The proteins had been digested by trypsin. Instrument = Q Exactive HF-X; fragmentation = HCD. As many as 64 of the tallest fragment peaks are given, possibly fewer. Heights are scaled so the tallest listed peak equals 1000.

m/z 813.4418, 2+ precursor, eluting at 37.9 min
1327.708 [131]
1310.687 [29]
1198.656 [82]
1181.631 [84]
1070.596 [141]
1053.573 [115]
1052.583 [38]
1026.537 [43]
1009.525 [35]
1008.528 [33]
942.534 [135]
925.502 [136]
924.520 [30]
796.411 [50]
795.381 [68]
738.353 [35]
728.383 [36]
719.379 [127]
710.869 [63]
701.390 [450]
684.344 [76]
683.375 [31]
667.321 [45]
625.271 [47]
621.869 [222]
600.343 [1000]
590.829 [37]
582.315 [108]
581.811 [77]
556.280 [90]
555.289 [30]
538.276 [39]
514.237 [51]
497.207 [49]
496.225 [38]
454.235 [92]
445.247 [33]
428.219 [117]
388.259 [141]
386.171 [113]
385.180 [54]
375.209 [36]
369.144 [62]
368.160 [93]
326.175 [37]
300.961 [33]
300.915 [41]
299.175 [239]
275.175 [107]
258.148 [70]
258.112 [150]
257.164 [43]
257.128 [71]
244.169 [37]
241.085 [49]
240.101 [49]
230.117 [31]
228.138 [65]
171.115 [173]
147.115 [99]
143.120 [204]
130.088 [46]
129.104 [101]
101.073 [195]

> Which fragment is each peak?
immonium Q 101.073, y_1-H2O 129.104, y_1-NH3 130.088, a_2 143.120, y_1 147.115, b_2 171.115, internal-VQ 228.138, internal-QE-CO 230.117, internal-QE-H2O 240.101, internal-QQ 257.128, y_2-H2O 257.164, internal-QE 258.112, y_2-NH3 258.148, y_2 275.175, b_3 299.175, internal-PDL 326.175, internal-QEQ-H2O 368.160, internal-QEQ 386.171, y_3 388.259, b_4 428.219, internal-PDLQ 454.235, b_5 556.280, y_10-H2O++ 590.829, y_5 600.343, y_6-H2O 683.375, b_6 684.344, y_6 701.390, y_12-H2O++ 719.379, y_12++ 728.383, y_8-H2O 924.520, y_8-NH3 925.502, y_8 942.534, b_9-H2O 1008.528, b_9-H2O iso1 1009.525, b_9 1026.537, y_9-H2O 1052.583, y_9-NH3 1053.573, y_9 1070.596, y_10-NH3 1181.631, y_10 1198.656, y_11 1327.708

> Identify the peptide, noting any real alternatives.
AVQEQQQLTPDLQK
Match probability: 0.99

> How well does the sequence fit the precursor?
Taking 813.4283 as the calculated m/z, the error equals +16.6 ppm.